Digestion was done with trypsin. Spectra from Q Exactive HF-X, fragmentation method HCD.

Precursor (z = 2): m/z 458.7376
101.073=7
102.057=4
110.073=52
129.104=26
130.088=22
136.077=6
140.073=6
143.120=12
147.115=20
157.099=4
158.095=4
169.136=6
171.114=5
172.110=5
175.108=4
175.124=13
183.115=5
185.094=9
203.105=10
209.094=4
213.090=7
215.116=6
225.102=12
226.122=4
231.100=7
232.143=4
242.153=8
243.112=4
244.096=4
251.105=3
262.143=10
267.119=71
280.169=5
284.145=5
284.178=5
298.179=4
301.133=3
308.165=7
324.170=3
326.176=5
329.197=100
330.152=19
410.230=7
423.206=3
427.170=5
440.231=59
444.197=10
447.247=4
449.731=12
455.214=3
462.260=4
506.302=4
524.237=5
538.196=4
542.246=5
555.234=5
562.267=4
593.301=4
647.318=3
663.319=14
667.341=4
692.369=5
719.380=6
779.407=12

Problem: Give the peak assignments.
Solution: 110.073 immonium H, 129.104 y1-H2O, 130.088 y1-NH3, 147.115 y1, 449.731 precursor-H2O++, 225.102 b2, 779.407 y7, 262.143 y2, 524.237 b5-H2O, 692.369 y6, 542.246 b5, 462.260 y4, 593.301 y5, 455.214 b4, 324.170 b3

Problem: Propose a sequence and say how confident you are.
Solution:
1. HSVMSLDK, near certain, 99%

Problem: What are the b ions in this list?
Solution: b2, b3, b4 and b5.

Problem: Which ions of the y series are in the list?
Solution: y1, y2, y4, y5, y6 and y7.

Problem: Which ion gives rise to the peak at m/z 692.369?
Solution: Assignment for m/z 692.369: y6, i.e. the last 6 residues (VMSLDK), charge 1+.

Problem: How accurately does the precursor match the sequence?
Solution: The calculated value is m/z 458.7315, and the resulting error is +13.3 ppm.